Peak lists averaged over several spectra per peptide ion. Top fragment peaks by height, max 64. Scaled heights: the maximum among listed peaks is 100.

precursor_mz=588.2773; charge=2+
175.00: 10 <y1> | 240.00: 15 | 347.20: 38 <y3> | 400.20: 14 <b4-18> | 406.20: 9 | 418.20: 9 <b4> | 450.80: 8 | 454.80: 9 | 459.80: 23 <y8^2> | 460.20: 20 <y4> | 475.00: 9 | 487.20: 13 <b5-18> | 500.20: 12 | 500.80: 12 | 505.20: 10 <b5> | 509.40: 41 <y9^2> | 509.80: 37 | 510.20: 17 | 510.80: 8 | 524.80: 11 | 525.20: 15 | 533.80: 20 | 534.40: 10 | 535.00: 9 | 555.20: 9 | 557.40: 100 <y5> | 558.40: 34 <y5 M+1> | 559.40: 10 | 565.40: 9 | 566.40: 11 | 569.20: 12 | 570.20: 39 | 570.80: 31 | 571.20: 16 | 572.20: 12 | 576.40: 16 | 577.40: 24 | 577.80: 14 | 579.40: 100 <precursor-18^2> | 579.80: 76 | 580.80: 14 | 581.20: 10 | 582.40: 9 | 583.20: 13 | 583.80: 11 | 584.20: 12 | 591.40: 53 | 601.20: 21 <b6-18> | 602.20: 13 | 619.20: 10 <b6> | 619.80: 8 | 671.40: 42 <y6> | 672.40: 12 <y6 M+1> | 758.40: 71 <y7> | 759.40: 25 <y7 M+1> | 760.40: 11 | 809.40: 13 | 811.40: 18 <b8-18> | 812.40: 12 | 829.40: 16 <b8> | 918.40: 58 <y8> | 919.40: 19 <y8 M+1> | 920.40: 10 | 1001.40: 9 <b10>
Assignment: GTVC[+57.0215]SNPIGDR, very strong
PTMs: carbamidomethylation on C4 | Elemental formula: C46H78N16O18S | Explained intensity: 52% | Residues the ladder does not order: G1-T2, G9-D10

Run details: Sample species: Danio rerio. Ion dissociation was performed by CID. Low-resolution MS/MS; allow 0.5 m/z on fragment masses.